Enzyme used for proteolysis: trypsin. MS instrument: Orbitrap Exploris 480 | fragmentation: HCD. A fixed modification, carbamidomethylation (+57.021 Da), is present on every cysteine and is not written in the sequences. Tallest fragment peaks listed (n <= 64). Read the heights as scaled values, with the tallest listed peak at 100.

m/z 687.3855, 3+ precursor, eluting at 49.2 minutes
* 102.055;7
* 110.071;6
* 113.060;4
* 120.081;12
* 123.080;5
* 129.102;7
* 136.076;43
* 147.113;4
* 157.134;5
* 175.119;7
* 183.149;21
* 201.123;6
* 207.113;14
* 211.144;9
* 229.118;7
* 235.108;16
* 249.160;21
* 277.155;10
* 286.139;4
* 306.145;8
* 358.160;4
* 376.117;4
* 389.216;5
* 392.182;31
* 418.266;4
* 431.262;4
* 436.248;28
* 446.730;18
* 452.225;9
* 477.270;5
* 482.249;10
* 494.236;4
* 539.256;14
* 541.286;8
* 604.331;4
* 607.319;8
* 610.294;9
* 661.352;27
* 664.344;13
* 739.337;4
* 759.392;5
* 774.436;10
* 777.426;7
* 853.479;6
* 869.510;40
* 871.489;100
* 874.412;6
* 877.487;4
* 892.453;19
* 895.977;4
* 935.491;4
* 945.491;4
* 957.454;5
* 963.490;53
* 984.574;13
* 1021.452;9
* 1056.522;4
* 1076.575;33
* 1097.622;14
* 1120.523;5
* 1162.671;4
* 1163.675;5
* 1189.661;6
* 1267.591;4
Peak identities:
147.113  y1 +K
418.266  y4 +GTL
604.331  y6 +GE
661.352  y7 +G
774.436  y8 +I
871.489  y9 +P
436.248  y9++
984.574  y10 +I
494.236  b5
607.319  b6 +L
664.344  b7 +G
777.426  b8 +L
389.216  b8++
892.453  b9 +D
446.730  b9++
963.490  b10 +A
482.249  b10++
1076.575  b11 +I
1189.661  b12 +I
129.102  y1-H2O
201.123  y4-NH3++
853.479  y9-H2O
935.491  a10
183.149  int. IP-CO
211.144  int. IP
229.118  int. LD
286.139  int. GLD
102.055  immonium E
110.071  immonium H
Matches:
- GHVAELGLDAIIPIGGEGTLK (confidence 0.99)
Modifications: none
Elemental formula: C92H154N24O29
Monoisotopic mass: 2059.1314 Da
Precursor mass error: +1.6 ppm
Explained intensity: 56%
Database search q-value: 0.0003
Precursor neutral mass: 2059.135 Da
Order not fixed by the main ion series: G1-E5, G16-E17, G18-L20